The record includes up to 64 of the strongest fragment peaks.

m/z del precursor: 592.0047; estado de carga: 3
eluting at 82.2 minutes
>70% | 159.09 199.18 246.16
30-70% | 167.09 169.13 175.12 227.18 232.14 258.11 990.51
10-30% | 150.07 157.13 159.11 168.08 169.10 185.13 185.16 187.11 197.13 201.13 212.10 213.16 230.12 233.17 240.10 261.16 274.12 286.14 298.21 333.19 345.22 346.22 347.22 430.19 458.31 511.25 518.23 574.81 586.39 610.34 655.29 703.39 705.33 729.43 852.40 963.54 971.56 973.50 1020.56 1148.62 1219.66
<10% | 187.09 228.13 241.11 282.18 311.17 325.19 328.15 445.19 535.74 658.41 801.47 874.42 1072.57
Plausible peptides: {"LLAASVAGAGPHAALLDAR": 0.99}
Modifications: none | Molecular formula: C78H132N24O23 | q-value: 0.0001 | From protein: Protein DIS3 homolog (A0A8R2LZF7) | Location: 792-810 | Protein's organism: Bombyx mori | Precursor neutral mass: 1772.992 Da | Order not shown by the fragments: S5-V6, G8-A9, P11-H12, A13-D17
Peak labels: y1 at 175.12, a2 at 199.18, int. AAS-18 at 212.10, b2 at 227.18, int. VAG at 228.13, int. AAS at 230.12, y2 at 246.16, b3 at 298.21, y12^2 at 574.81, y13^2 at 610.34, y15^2 at 703.39, y7 at 729.43, y9 at 963.54, y10 at 1020.56, y12 at 1148.62, y13 at 1219.66

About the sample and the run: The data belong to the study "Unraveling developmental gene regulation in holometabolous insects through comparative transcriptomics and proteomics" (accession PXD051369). Derived from Bombyx mori. Experimental condition: material: whole animal; time: egg, freshly laid (white); stage: egg. The enzyme used for digestion was trypsin. Instrument: Orbitrap Exploris 480; fragmentation: HCD.